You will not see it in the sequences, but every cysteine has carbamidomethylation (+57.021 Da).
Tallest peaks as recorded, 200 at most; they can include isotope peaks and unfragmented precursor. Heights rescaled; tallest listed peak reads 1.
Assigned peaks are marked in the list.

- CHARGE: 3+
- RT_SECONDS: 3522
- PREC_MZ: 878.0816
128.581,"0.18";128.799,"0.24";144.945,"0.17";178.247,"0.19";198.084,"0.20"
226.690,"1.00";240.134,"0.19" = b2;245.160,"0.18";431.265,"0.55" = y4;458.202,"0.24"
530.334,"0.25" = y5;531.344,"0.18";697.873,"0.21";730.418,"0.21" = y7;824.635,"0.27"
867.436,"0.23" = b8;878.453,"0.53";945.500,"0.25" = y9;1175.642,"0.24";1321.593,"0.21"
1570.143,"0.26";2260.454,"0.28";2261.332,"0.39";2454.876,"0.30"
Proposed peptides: {"(-17.03)-QKPM(+15.99)NVGLSETQNGGM(+15.99)SQEAVGNIK": "probable, 90%"}
Calculated monoisotopic mass: 2631.2269 Da; Error: -1.5 ppm; Backbone bonds with an ion: 6 of 24; Protein's organism: Homo sapiens

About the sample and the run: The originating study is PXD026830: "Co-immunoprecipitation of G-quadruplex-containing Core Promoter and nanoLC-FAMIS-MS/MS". Sample organism: Homo sapiens. The study asks how G-quadruplex structures in core promoter DNA influence transcription by identifying nuclear proteins that bind a biotin-labeled G4-forming core promoter DNA. Pull-downs with HEK293T nuclear extract were done with or without the G4-stabilizing ligand TMPyP4 (20 µM). Sample details: strain: HEK293T; material: nuclear extract; extract: pull-down with biotinylated G4-containing core promoter DNA; treatment: TMPyP4; dose: 20 µM. Proteins were subjected to digestion with trypsin. MS/MS on Orbitrap Exploris 480, fragmentation by HCD.